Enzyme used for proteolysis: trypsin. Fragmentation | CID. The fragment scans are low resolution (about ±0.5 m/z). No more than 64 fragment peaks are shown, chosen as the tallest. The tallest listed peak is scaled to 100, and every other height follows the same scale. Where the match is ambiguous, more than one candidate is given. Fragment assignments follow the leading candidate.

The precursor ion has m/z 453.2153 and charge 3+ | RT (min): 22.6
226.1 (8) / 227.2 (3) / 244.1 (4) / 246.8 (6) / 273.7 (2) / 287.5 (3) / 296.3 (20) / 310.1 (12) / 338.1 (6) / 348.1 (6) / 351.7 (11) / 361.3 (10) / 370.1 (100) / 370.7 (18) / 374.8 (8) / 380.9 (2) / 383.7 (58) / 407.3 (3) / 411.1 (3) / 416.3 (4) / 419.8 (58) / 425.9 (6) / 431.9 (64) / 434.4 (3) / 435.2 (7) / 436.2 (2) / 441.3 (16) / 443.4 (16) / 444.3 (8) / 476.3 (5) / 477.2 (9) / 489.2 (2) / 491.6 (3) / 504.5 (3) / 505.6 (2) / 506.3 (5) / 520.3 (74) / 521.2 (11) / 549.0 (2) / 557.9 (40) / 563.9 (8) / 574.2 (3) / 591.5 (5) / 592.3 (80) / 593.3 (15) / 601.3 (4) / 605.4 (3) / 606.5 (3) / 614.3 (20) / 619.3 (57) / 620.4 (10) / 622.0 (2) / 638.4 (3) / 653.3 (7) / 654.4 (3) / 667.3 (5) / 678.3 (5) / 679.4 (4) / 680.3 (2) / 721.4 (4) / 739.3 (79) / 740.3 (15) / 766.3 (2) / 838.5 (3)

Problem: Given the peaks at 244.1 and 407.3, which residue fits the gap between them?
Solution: The distance between the peaks is 163.2, which fits the residue mass of tyrosine (Y), 163.1.

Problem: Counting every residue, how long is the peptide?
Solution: It contains 11 residues.

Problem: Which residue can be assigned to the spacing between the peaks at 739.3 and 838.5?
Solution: The gap amounts to 99.2; the matching residue is valine (V) at residue mass 99.1.

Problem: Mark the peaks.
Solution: 348.1 (y3 +NSK); 477.2 (y4 +E); 592.3 (y5 +D); 739.3 (y6 +M[Oxidation]); 370.1 (y6 2+); 838.5 (y7 +V); 419.8 (y7 2+); 476.3 (y8 2+ +I); 557.9 (y9 2+ +Y); 622.0 (y10 2+ +K); 244.1 (b2 +DK); 407.3 (b3 +Y); 520.3 (b4 +I); 619.3 (b5 +V); 310.1 (b5 2+); 766.3 (b6 +M[Oxidation]); 383.7 (b6 2+); 441.3 (b7 2+ +D); 361.3 (y6-H2O 2+); 226.1 (b2-H2O); 601.3 (b5-H2O); 374.8 (b6-H2O 2+); 521.2 (b4 isotope); 593.3 (y5 isotope); 620.4 (b5 isotope); 740.3 (y6 isotope)

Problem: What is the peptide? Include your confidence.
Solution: DKYIVM[Oxidation]DENSK (near certain, 99%)